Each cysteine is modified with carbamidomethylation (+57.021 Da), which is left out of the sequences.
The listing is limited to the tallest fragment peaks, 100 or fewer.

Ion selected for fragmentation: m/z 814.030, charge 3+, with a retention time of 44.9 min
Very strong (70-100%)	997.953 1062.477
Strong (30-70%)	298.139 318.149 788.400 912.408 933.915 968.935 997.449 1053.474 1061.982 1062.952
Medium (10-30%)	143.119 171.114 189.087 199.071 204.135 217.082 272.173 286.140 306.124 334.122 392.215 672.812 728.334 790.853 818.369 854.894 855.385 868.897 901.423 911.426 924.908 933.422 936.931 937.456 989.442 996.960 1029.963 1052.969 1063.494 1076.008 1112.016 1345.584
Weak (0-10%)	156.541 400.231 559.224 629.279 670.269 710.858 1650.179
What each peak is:
| m/z | ion |
|---|---|
| 272.17 | y2 +PR |
| 400.23 | y3 +Q |
| 788.40 | y6 +PQY |
| 1063.49 | y8 +M[Oxidation]Q |
| 672.81 | y11^2+ +SGH |
| 818.37 | y13^2+ +YQ |
| 868.90 | y14^2+ +T |
| 933.42 | y15^2+ +E |
| 968.94 | y16^2+ +A |
| 1061.98 | y17^2+ +W |
| 171.11 | b2 +GL |
| 318.15 | b3 +M[Oxidation] |
| 728.33 | y12-17^2+ |
| 901.42 | y15-64^2+ |
| 924.91 | y15-17^2+ |
| 1052.97 | y17-18^2+ |
| 1053.47 | y17-17^2+ |
| 143.12 | a2 |
| 1062.48 | y17^2+ iso1 |
Peptide call: GLM[Oxidation]WAETYQSGHM[Oxidation]QPQYQPR
Confidence in the match: 99%
Mods: oxidation on M3 and oxidation on M13
Calculated monoisotopic mass: 2439.0736 Da
Intensity explained: 44%
Bonds covered: 11 of 19
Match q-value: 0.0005
From protein: Carboxypeptidase (AO090010000534, Q2TWJ3)
Species: Aspergillus oryzae
Observed mass: 2439.068 Da
Order not shown by the fragments: G1-L2, Y8-Q9, S10-H12, M13-Q14, P15-Y17, P19-R20

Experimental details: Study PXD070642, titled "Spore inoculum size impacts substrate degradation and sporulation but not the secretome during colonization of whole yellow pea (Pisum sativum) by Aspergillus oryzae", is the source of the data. Species in the dataset: Lathyrus oleraceus and Aspergillus oryzae RIB40. Experimental condition: material: aqueous extract of colonized pea; time: 7 days; medium: whole yellow pea (solid-state fermentation). Proteolysis: trypsin. Instrument of acquisition: Orbitrap Exploris 480.